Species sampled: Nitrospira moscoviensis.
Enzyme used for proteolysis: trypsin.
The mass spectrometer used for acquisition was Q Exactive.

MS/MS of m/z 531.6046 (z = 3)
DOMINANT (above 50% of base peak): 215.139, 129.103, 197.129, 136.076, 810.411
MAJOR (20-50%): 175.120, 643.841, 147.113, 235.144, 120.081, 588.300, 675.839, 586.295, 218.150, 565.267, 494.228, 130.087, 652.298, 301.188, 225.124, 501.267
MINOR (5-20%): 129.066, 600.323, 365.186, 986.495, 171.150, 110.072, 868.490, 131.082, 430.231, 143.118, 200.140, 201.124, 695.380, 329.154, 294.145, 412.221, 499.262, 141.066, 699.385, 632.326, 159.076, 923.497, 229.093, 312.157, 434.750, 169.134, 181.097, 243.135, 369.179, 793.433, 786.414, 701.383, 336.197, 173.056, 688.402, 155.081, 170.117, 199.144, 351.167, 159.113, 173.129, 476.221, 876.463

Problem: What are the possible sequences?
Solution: ELSGLRGDLSAEM(+15.99)AK [99%]

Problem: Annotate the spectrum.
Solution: 147.11 -> y1 +K, 218.15 -> y2 +A, 365.19 -> y3 +M(+15.99), 494.23 -> y4 +E, 565.27 -> y5 +A, 652.30 -> y6 +S, 632.33 -> y12^2+, 675.84 -> y13^2+ +S, 243.14 -> b2 +EL, 129.10 -> y1-H2O, 130.09 -> y1-NH3, 200.14 -> y2-H2O, 201.12 -> y2-NH3, 301.19 -> y3-CH4SO, 430.23 -> y4-CH4SO, 476.22 -> y4-H2O, 501.27 -> y5-CH4SO, 588.30 -> y6-CH4SO, 701.38 -> y7-CH4SO, 600.32 -> y12-CH4SO^2+, 643.84 -> y13-CH4SO^2+, 225.12 -> b2-H2O, 312.16 -> b3-H2O, 369.18 -> b4-H2O, 695.38 -> b7-H2O, 810.41 -> b8-H2O, 923.50 -> b9-H2O, 215.14 -> a2